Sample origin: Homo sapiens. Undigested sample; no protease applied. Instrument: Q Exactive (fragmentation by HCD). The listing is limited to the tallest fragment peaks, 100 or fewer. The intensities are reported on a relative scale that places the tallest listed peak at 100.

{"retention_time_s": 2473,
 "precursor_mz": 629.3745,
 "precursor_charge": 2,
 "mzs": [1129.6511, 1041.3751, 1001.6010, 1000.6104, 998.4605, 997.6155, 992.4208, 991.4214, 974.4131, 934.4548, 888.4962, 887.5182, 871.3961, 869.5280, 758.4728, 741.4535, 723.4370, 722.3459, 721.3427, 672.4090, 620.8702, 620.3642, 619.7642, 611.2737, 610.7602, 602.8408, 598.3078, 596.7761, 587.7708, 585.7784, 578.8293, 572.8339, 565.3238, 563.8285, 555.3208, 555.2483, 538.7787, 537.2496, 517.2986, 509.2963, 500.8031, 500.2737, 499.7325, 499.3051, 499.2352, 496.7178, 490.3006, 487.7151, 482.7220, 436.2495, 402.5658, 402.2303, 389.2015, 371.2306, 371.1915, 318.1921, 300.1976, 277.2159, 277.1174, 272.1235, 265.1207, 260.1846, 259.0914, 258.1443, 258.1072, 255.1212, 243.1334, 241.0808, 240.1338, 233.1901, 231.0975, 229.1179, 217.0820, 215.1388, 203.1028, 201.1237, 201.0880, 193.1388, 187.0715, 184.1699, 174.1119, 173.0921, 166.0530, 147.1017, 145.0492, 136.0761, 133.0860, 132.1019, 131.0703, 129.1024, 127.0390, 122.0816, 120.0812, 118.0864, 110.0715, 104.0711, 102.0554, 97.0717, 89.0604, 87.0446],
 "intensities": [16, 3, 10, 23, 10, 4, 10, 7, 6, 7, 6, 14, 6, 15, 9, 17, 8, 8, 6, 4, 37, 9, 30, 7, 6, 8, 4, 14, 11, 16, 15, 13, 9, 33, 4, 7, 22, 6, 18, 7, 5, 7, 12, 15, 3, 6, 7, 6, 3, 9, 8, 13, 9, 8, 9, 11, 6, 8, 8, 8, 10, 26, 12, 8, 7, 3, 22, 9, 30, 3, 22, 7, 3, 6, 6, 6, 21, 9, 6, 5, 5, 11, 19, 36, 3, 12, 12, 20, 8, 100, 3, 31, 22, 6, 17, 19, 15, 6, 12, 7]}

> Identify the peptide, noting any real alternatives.
KELEKIKQEL
Est. probability: 99%

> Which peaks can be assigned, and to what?
102.0554 is immonium E; 132.1019 is y1; 240.1338 is b2-H2O; 243.1334 is y2-H2O; 258.1443 is b2; 371.1915 is y3-H2O; 371.2306 is b3; 389.2015 is y3; 490.3006 is b8-H2O++; 499.3051 is b8++; 500.2737 is b4; 500.8031 is y8++; 517.2986 is y4; 555.3208 is b9-NH3++; 563.8285 is b9++; 565.3238 is y9++; 620.3642 is precursor-H2O++; 620.8702 is precursor-NH3++; 723.4370 is b6-H2O; 741.4535 is b6; 758.4728 is y6; 887.5182 is y7; 997.6155 is b8; 1000.6104 is y8; 1129.6511 is y9

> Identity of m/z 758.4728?
The identity of the m/z 758.4728 peak is y6: the last 6 residues (KIKQEL), charge 1+.

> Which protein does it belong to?
Protein PRRC2B (PRRC2B, Q5JSZ5), residues 957 to 966.